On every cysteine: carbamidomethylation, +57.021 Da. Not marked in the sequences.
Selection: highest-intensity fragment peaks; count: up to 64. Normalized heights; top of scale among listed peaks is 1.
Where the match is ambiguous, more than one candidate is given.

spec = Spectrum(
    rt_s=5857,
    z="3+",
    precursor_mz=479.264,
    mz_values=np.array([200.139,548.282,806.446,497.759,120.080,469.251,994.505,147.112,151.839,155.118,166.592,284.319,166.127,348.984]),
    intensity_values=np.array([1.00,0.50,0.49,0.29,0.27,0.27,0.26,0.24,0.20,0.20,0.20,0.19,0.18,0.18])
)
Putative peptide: NLITGMFQRLDK (confidence 90%)
Modified residues: none
Calculated monoisotopic mass: 1434.7653 Da
Bonds covered: 5 of 11
Termini: one end was not made by the enzyme
Peak labels:
- 200.139: a2
- 548.282: y9++
- 806.446: y6
- 497.759: y8++
- 120.080: immonium F
- 469.251: y7++
- 994.505: y8
- 147.112: y1

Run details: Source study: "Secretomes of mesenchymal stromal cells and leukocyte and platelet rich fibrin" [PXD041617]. This sample is of Homo sapiens origin. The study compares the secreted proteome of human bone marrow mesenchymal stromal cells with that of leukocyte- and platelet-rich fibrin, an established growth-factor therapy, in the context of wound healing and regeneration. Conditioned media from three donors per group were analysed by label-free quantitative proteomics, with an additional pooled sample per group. Recorded for this sample: material: L-PRF conditioned medium; extract: conditioned medium, 3 kDa ultrafiltration. enzyme=trypsin. Spectra were acquired by HCD fragmentation; the instrument was LTQ Orbitrap Elite.